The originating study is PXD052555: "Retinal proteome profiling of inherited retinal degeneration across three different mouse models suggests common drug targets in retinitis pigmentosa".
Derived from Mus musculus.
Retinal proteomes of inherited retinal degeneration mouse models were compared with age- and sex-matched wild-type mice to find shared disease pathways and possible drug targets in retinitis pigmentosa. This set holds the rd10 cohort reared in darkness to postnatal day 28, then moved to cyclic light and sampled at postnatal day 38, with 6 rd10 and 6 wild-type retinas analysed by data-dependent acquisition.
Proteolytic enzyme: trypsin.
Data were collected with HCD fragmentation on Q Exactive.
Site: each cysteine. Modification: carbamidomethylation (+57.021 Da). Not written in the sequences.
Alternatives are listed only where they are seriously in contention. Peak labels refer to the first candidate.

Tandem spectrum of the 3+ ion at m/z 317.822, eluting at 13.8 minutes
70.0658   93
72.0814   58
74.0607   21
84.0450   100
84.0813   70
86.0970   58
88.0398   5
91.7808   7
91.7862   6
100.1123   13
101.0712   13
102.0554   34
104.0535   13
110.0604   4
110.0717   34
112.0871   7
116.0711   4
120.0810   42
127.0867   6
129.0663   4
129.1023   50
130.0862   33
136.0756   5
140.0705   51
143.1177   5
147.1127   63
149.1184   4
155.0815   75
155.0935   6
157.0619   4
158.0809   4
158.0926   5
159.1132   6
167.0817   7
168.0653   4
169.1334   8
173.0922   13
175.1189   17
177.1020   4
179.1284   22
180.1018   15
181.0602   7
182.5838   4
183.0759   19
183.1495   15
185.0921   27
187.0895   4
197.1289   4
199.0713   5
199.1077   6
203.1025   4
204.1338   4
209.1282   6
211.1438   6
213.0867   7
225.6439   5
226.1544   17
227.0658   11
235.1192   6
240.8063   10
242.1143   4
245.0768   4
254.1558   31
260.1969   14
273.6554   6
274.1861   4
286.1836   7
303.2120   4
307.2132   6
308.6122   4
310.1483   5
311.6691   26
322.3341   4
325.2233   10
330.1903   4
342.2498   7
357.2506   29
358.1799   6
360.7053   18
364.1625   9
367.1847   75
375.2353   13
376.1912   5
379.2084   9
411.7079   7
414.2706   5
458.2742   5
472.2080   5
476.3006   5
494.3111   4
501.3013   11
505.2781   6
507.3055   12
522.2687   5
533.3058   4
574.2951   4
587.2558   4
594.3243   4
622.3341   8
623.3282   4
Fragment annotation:
y1 +K: 147.1127
y1²⁺: 74.0607
y2 +R: 303.2120
y3²⁺ +F: 225.6439
y4 +G: 507.3055
y4²⁺: 254.1558
y5 +D: 622.3341
y5²⁺: 311.6691
y6²⁺ +E: 376.1912
y7²⁺ +A: 411.7079
y1-H2O: 129.1023
y1-NH3: 130.0862
y2-NH3: 286.1836
y6-H2O²⁺: 367.1847
b2-H2O: 183.0759
a1: 102.0554
a2: 173.0922
E-H2O immonium: 84.0450
K-NH3 immonium: 84.0813
D immonium: 88.0398
R-NH3 immonium: 112.0871
F immonium: 120.0810
Call: EAEDGFRK (firm, 99%)
Monoisotopic mass: 950.4458 Da | Intensity explained: 41% | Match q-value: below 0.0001 | Stretches of unproven order: none
Looks chimeric with: KPVQSGPLK [z=3] - b2 226.1544, y2 260.1969, b3 325.2233, y3 357.2506, y4 414.2706, y5 501.3013